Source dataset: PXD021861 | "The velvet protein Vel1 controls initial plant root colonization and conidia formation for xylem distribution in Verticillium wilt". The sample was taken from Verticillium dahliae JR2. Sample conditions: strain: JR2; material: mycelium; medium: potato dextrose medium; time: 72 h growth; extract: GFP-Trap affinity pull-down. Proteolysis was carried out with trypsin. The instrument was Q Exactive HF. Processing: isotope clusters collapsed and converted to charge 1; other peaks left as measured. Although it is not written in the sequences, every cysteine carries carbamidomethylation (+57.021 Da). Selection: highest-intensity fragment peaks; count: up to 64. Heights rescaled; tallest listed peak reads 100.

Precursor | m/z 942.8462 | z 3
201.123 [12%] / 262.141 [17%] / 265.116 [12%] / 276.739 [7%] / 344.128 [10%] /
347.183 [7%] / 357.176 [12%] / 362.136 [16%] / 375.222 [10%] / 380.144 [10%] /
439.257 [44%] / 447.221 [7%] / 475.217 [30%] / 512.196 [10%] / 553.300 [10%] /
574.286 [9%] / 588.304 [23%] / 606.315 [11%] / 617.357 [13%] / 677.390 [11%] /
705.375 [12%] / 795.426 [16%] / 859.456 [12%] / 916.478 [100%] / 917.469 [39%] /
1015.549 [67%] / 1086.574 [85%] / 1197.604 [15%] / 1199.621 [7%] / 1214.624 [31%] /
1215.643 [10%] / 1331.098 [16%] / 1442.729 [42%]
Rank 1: EYSLLVLENPLLDIQAVGNQELLDK - 99%
Modifications: none
Formula: C127H208N30O42
Precursor error: +3.7 ppm
Explained intensity: 80%
Neutral mass: 2825.517 Da
Residues whose order the peaks leave open: E1-S3, L7-L12, D13-I14, N19-Q20, E21-L22, D24-K25
Peak identities: 916.48 (y8); 1086.57 (y10); 1015.55 (y9); 439.26 (internal-PLLD); 1442.73 (y13); 1214.62 (y11); 475.22 (b4-H2O); 588.30 (b5-H2O); 262.14 (y2); 362.14 (b3-H2O); 1197.60 (y11-NH3); 617.36 (y5); 859.46 (y7); 357.18 (internal-LEN); 705.38 (b6); 265.12 (a2); 201.12 (internal-SL); 606.32 (b5); 677.39 (a6); 375.22 (y3); 380.14 (b3)